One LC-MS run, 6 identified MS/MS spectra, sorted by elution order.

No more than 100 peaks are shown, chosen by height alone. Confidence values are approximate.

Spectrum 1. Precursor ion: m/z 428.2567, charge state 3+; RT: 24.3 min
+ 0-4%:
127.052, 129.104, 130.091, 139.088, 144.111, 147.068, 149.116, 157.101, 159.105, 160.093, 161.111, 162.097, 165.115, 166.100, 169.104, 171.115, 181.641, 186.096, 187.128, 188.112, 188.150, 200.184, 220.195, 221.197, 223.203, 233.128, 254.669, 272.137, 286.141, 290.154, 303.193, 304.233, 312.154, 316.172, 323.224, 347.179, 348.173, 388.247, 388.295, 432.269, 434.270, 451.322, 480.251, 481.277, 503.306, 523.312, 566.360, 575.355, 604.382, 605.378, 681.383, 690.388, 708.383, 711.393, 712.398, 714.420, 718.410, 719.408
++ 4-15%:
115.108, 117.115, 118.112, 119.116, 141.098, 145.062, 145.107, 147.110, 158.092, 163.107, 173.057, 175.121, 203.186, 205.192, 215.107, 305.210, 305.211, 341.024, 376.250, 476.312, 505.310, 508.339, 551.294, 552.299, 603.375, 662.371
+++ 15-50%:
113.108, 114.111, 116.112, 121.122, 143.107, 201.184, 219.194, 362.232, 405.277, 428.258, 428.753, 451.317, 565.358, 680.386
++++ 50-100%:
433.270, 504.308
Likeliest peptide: [iTRAQ8plex]-GAAVDGGK[iTRAQ8plex]
Reliability: very strong
Lower-ranked matches: n/a
Modified residues: an iTRAQ 8-plex tag on the N-terminus and an iTRAQ 8-plex tag on K8
Explained intensity: 63%
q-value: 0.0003
Peak labels: {"113.108": "tag reporter", "114.111": "tag reporter", "115.108": "tag reporter", "116.112": "tag reporter", "117.115": "tag reporter", "118.112": "tag reporter", "119.116": "tag reporter", "121.122": "tag reporter", "173.057": "internal DG", "254.669": "y2^2", "286.141": "internal AVD", "305.211": "whole tag", "362.232": "b1", "405.277": "a2", "428.258": "parent^3", "433.270": "b2", "434.270": "b2+i", "451.317": "y1", "476.312": "a3", "504.308": "b3", "505.310": "b3+i", "508.339": "y2", "565.358": "y3", "566.360": "y3+i", "603.375": "b4", "604.382": "b4+i", "662.371": "y4-18", "680.386": "y4", "681.383": "y4+i", "718.410": "b5"}

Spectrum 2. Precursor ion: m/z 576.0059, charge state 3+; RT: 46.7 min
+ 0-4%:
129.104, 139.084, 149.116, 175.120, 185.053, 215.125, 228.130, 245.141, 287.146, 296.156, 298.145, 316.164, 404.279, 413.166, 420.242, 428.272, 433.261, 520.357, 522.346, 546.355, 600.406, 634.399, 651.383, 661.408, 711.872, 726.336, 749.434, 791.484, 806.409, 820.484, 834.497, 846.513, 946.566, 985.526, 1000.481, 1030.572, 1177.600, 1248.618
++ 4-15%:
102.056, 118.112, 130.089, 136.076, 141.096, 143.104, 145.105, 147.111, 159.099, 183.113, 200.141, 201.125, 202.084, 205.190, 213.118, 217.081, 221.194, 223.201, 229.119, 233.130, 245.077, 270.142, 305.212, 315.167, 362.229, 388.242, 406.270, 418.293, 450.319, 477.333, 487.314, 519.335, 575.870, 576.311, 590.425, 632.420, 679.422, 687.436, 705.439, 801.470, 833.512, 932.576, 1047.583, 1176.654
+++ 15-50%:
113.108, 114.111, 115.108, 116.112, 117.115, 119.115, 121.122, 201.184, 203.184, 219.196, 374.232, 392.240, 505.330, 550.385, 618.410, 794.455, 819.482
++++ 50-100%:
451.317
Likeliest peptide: [iTRAQ8plex]-SLLSNLDEVK[iTRAQ8plex]
Reliability: strong
Lower-ranked matches: n/a
Modified residues: an iTRAQ 8-plex tag on the N-terminus and an iTRAQ 8-plex tag on K10
Explained intensity: 60%
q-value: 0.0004
Peak labels: {"102.056": "Imm-E", "113.108": "tag reporter", "114.111": "tag reporter", "115.108": "tag reporter", "116.112": "tag reporter", "117.115": "tag reporter", "118.112": "tag reporter", "119.115": "tag reporter", "121.122": "tag reporter", "183.113": "internal LS-18", "201.125": "internal LS", "217.081": "internal DE-28", "229.119": "internal LD", "245.077": "internal DE", "305.212": "whole tag", "315.167": "internal LSN", "392.240": "b1", "451.317": "y1", "477.333": "a2", "487.314": "b2-18", "505.330": "b2", "550.385": "y2", "590.425": "a3", "600.406": "b3-18", "618.410": "b3", "661.408": "y3-18", "679.422": "y3", "687.436": "b4-18", "705.439": "b4", "794.455": "y4", "801.470": "b5-18", "819.482": "b5", "820.484": "b5+i", "932.576": "b6", "1030.572": "b7-17", "1047.583": "b7", "1176.654": "b8"}

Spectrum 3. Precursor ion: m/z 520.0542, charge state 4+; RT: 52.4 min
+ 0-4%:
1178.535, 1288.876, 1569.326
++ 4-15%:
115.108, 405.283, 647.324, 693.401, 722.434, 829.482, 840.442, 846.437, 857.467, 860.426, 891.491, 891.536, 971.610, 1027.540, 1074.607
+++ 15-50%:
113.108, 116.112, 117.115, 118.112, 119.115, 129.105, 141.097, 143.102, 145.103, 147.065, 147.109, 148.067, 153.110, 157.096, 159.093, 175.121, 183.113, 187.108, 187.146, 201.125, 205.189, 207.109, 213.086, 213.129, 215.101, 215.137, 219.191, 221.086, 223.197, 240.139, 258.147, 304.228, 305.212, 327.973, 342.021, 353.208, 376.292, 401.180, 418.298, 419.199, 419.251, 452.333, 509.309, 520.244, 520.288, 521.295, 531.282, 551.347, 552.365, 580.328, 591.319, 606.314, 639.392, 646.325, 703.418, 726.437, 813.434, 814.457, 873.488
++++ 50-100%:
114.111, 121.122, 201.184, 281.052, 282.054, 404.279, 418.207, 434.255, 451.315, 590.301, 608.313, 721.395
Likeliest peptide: [iTRAQ8plex]-ESSIIGVTLFSSTK[iTRAQ8plex]
Reliability: very strong
Lower-ranked matches: n/a
Modified residues: an iTRAQ 8-plex tag on the N-terminus and an iTRAQ 8-plex tag on K14
Explained intensity: 34%
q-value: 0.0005
Peak labels: {"113.108": "tag reporter", "114.111": "tag reporter", "115.108": "tag reporter", "116.112": "tag reporter", "117.115": "tag reporter", "118.112": "tag reporter", "119.115": "tag reporter", "121.122": "tag reporter", "305.212": "whole tag", "434.255": "b1", "451.315": "y1", "552.365": "y2", "580.328": "a3", "590.301": "b3-18", "608.313": "b3", "639.392": "y3", "693.401": "a4", "721.395": "b4", "873.488": "y5", "891.491": "b6"}

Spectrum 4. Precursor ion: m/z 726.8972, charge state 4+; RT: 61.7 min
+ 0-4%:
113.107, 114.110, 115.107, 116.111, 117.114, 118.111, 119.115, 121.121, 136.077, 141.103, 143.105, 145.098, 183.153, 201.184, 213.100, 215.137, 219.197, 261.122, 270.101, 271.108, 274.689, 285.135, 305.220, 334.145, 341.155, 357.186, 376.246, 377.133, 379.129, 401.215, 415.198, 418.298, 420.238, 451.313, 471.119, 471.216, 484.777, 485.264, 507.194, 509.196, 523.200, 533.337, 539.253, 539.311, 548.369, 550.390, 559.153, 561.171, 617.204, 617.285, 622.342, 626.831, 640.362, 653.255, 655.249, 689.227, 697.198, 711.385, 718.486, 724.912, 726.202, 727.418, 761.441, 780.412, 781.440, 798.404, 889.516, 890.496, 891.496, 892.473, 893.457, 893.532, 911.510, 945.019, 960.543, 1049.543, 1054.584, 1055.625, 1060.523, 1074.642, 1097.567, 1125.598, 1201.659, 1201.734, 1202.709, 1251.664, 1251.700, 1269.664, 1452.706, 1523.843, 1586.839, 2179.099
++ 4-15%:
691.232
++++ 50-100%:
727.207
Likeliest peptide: [iTRAQ8plex]-AYTASLGETAVAFDFGPLAAVPK[iTRAQ8plex]
Reliability: strong
Lower-ranked matches: n/a
Modified residues: an iTRAQ 8-plex tag on the N-terminus and an iTRAQ 8-plex tag on K23
Explained intensity: 5%
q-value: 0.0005
Peak labels: {"113.107": "tag reporter", "114.110": "tag reporter", "115.107": "tag reporter", "116.111": "tag reporter", "117.114": "tag reporter", "118.111": "tag reporter", "119.115": "tag reporter", "121.121": "tag reporter", "136.077": "Imm-Y", "274.689": "y2^2", "376.246": "b1", "451.313": "y1", "539.311": "b2", "548.369": "y2", "622.342": "b3-18", "640.362": "b3", "711.385": "b4", "718.486": "y4", "724.912": "y11-17^2", "780.412": "b5-18", "911.510": "b6", "960.543": "y16-17^2", "1097.567": "b8", "1251.664": "b10-18", "1269.664": "b10", "1586.839": "b13"}

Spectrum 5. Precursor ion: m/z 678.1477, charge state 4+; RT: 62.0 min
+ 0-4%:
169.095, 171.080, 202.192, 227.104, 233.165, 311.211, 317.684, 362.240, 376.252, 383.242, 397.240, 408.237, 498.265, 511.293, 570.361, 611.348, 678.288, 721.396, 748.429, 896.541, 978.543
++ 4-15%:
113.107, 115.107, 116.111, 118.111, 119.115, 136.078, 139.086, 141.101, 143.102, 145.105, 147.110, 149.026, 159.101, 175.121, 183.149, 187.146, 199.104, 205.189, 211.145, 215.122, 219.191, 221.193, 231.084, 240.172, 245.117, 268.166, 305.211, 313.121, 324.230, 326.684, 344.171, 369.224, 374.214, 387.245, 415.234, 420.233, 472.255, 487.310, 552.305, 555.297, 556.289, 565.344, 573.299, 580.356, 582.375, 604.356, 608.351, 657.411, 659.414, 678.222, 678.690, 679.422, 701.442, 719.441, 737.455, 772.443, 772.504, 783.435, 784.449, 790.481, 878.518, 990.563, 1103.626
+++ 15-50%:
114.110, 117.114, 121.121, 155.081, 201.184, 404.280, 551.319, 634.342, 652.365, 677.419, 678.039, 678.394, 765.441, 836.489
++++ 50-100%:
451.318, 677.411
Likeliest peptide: [iTRAQ8plex]-VM[Oxidation]TIAPGLFGTPLLTSLPEK[iTRAQ8plex]
Reliability: very strong
Lower-ranked matches: n/a
Modified residues: an iTRAQ 8-plex tag on the N-terminus, oxidation on M2 and an iTRAQ 8-plex tag on K20
Explained intensity: 39%
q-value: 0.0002
Peak labels: {"113.107": "tag reporter", "114.110": "tag reporter", "115.107": "tag reporter", "116.111": "tag reporter", "117.114": "tag reporter", "118.111": "tag reporter", "119.115": "tag reporter", "121.121": "tag reporter", "268.166": "internal PGL", "305.211": "whole tag", "324.230": "internal PLL", "387.245": "y4-17^2", "404.280": "b1", "415.234": "internal PGLF", "451.318": "y1", "472.255": "internal PGLFG", "551.319": "b2", "573.299": "internal PGLFGT", "580.356": "y2", "634.342": "b3-18", "652.365": "b3", "659.414": "y3-18", "737.455": "a4", "765.441": "b4", "790.481": "y4", "836.489": "b5", "990.563": "b7", "1103.626": "b8"}

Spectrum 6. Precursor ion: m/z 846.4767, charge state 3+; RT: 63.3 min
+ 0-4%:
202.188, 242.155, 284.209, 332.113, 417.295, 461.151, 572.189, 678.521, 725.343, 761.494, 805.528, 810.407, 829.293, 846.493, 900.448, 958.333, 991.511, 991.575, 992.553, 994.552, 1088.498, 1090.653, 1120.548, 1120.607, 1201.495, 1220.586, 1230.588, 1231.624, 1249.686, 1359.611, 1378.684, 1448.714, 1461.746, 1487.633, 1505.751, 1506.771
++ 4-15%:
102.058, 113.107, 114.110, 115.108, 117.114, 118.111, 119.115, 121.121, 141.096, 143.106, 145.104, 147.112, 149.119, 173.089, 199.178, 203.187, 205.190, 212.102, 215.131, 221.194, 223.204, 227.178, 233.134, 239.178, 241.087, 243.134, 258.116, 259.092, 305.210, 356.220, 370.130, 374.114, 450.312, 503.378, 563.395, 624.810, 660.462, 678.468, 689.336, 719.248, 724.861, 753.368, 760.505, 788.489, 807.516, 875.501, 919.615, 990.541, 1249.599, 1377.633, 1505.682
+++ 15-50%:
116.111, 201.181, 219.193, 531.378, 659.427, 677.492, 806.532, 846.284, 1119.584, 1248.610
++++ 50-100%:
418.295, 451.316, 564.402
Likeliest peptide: [iTRAQ8plex]-LLQTDDEEEAGLLELLK[iTRAQ8plex]
Reliability: very strong
Lower-ranked matches: n/a
Modified residues: an iTRAQ 8-plex tag on the N-terminus and an iTRAQ 8-plex tag on K17
Explained intensity: 60%
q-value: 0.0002
Peak labels: {"113.107": "tag reporter", "114.110": "tag reporter", "115.108": "tag reporter", "116.111": "tag reporter", "117.114": "tag reporter", "118.111": "tag reporter", "119.115": "tag reporter", "121.121": "tag reporter", "227.178": "internal LL", "243.134": "internal LE", "259.092": "internal EE", "305.210": "whole tag", "356.220": "internal LLE", "418.295": "b1", "451.316": "y1", "461.151": "internal TDDE", "503.378": "a2", "531.378": "b2", "564.402": "y2", "659.427": "b3", "660.462": "y3-17", "677.492": "y3", "806.532": "y4", "875.501": "b5", "919.615": "y5", "990.541": "b6", "1119.584": "b7", "1231.624": "b8-17", "1248.610": "b8", "1448.714": "b10", "1505.751": "b11"}

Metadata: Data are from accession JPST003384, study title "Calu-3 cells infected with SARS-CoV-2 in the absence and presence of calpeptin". The biological source of the sample is Homo sapiens. The sample: strain: Calu-3; material: cells. Proteolytic enzyme: trypsin. Measured on TripleTOF 5600.